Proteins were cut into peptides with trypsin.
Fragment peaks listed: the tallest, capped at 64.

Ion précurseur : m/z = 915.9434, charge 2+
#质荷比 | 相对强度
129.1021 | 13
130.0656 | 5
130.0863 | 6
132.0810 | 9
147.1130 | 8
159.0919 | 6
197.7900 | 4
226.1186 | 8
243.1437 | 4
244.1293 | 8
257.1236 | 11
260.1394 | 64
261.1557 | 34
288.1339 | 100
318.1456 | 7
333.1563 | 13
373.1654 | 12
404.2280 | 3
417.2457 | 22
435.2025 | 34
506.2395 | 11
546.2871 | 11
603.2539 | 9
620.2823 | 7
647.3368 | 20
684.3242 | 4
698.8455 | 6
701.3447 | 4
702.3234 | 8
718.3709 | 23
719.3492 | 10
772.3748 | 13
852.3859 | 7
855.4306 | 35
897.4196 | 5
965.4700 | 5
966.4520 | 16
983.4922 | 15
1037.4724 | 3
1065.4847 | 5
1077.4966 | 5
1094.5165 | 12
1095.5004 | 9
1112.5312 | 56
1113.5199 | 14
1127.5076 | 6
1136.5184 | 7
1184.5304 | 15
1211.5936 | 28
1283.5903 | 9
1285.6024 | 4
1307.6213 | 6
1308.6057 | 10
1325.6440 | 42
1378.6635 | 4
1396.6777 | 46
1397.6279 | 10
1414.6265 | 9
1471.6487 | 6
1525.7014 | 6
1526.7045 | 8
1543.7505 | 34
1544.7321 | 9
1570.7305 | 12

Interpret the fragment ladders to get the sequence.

With a charge of 2+, the precursor at m/z 915.9434 amounts to 1829.872 Da as a neutral molecule.

For the y series, read from the C-terminus and start from water plus a proton (19.018):
y1 147.1130: +128.0952 = K
y2 261.1557: +114.0427 = N
y ion 417.2457: +156.0900 = possibly R, or G + V (order not shown)
y ion 546.2871: +129.0414 = E
y ion 647.3368: +101.0497 = T
y ion 718.3709: +71.0341 = A
y ion 855.4306: +137.0597 = H
y ion 983.4922: +128.0616 = Q
y ion 1112.5312: +129.0390 = E
y ion 1211.5936: +99.0624 = V
y ion 1325.6440: +114.0504 = N
y ion 1396.6777: +71.0337 = A
y ion 1543.7505: +147.0728 = F
Gap from the last y ion to MH+: 287.13 = possibly M + R, or T + W (order not shown)

b series | from N-terminus | start H+ (1.007):
b2 288.1339: +287.1266 = possibly M + R, or T + W (order not shown)
b3 435.2025: +147.0686 = F
b4 506.2395: +71.0370 = A
b5 620.2823: +114.0428 = N
b6 719.3492: +99.0669 = V
b ion 1113.5199: +394.1707 = residues not identified by this step
b ion 1285.6024: +172.0825 = possibly A + T (order not shown)
b ion 1414.6265: +129.0241 = E
b ion 1471.6487: +57.0222 = G
b ion 1570.7305: +99.0818 = V
Gap between the last b ion and the whole peptide (MH+, less water): 242.14 = possibly E + L/I, or K + N (order not shown)

Result: <287.1266>FANVEQHATEGVNK, incomplete where a mass is shown.

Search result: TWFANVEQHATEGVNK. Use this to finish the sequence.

287.1266: TW, 287.127 by calculation
The whole peptide comes to 1829.870 Da, against 1829.872 measured.

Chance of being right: 0.99
Fragment matches: b2 (288.1339), a2 (260.1394), y10 (1112.5312), y13 (1396.6777), y12 (1325.6440), y8 (855.4306), y14 (1543.7505), b3 (435.2025), y2 (261.1557), y11 (1211.5936), y7 (718.3709), y4 (417.2457), y6 (647.3368), y9-NH3 (966.4520), y9 (983.4922), b9 (1113.5199), y14++ (772.3748), y1-H2O (129.1021), internal FAN (333.1563), b14 (1570.7305), y10-H2O (1094.5165), b4 (506.2395), y5 (546.2871), y12-NH3 (1308.6057), b6 (719.3492), b12-NH3 (1397.6279), b12 (1414.6265), b9-H2O (1095.5004), b5-NH3 (603.2539), y2-NH3 (244.1293), b6-NH3 (702.3234), y1 (147.1130), y14-NH3 (1526.7045), b5 (620.2823), y13++ (698.8455), y12-H2O (1307.6213), y1-NH3 (130.0863), b13 (1471.6487), W immonium (159.0919), y9-H2O (965.4700), b6-H2O (701.3447), y13-H2O (1378.6635), y2-H2O (243.1437), b11 (1285.6024)